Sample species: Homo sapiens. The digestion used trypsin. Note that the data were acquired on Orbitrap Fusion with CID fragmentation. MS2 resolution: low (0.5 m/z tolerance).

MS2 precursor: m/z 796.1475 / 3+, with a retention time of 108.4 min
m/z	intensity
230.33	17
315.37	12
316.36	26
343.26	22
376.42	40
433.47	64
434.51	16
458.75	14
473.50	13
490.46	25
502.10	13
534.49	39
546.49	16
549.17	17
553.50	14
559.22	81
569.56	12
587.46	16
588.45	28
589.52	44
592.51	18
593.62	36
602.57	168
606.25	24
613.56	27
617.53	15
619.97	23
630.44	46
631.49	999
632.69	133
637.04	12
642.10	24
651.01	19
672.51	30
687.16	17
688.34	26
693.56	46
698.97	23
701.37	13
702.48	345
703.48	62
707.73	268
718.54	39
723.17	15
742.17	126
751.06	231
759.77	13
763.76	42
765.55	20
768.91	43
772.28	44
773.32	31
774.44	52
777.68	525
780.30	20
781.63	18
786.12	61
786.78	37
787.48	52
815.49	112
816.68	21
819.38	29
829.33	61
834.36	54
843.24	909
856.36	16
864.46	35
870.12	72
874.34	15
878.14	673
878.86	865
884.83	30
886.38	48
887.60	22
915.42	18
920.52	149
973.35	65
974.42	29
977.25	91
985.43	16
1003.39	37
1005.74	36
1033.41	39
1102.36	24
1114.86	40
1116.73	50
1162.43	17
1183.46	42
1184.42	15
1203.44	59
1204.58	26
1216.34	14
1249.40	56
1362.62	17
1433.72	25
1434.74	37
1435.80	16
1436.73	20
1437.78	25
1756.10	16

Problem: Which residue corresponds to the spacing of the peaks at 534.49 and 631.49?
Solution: With a residue mass of 97.05, proline (P) matches the gap of 97.00.

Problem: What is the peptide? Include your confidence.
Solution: [TMT6plex]-K[TMT6plex]TVQSNSPISALAPTGK[TMT6plex], probability 99%

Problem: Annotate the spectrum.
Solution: 376.42 is y1 +K[TMT6plex] | 433.47 is y2 +G | 534.49 is y3 +T | 631.49 is y4 +P | 316.36 is y4 2+ | 702.48 is y5 +A | 815.49 is y6 +L | 886.38 is y7 +A | 688.34 is b2 +[TMT6plex]-K[TMT6plex]T | 787.48 is b3 +V | 1116.73 is b6 +QSN | 602.57 is b7 2+ +S | 707.73 is b9 2+ +PI | 751.06 is b10 2+ +S | 843.24 is b12 2+ +AL | 878.86 is b13 2+ +A | 977.25 is b15 2+ +PT | 742.17 is b10-H2O 2+ | 777.68 is b11-H2O 2+ | 559.22 is b6 2+ or a1 | 434.51 is y2 iso1 | 632.69 is y4 iso1 | 703.48 is y5 iso1 | 816.68 is y6 iso1

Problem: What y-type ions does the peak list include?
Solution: y1, y2, y3, y4, y5, y6 and y7.

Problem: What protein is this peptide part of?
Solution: Vesicle-associated membrane protein-associated protein B/C (VAPB, O95292), residues 200 to 216.

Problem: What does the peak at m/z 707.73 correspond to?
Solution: That's b9 2+ at m/z 707.73, in other words the first 9 residues (KTVQSNSPI), charge 2+.

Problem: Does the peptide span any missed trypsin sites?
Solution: 1 (after K1).